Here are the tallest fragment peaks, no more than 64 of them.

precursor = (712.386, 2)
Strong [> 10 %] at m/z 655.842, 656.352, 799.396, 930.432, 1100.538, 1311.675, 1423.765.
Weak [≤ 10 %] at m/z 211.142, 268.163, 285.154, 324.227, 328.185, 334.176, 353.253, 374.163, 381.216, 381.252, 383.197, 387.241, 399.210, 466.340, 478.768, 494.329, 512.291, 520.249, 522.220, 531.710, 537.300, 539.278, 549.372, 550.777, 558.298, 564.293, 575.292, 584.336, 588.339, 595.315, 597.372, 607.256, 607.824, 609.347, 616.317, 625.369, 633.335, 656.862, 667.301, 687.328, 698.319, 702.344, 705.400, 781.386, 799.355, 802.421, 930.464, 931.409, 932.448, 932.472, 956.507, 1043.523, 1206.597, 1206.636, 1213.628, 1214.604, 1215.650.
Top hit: LPIGLMPYASYAK
Conf.: high
Theoretical neutral mass: 1422.7581 Da; Share of listed intensity explained: 71%; Bond coverage: 10 of 12; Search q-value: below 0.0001; From protein: TonB dependent receptor (CCNA_02743, A0A0H3C9W4); Taxon: Caulobacter vibrioides; Precursor neutral mass: 1422.757 Da
Peak identities: parent (1423.765) | y7 (799.396) | y10 (1100.538) | y12 2+ (655.842) | y8 (930.432) | b6 (625.369) | y9 (1043.523) | b4 (381.252) | y5 (539.278) | internal-PIGLM (512.291) | y6 (702.344) | y11 (1213.628) | a4 (353.253) | b5 (494.329) | a5 (466.340) | y7-H2O (781.386) | internal-PIG (268.163) | b11 (1206.636) | b2 (211.142) | y10 2+ (550.777) | y3 (381.216) | b3 (324.227)

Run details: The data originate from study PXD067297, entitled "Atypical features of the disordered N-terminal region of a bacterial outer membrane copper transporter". The sample comes from Caulobacter vibrioides NA1000. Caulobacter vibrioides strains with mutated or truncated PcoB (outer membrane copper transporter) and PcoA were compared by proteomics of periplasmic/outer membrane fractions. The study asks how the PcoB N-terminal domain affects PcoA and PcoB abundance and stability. Conditions of this sample: strain: NA1000; medium: PYE. For digestion, trypsin was used. Acquisition was done on timsTOF Pro.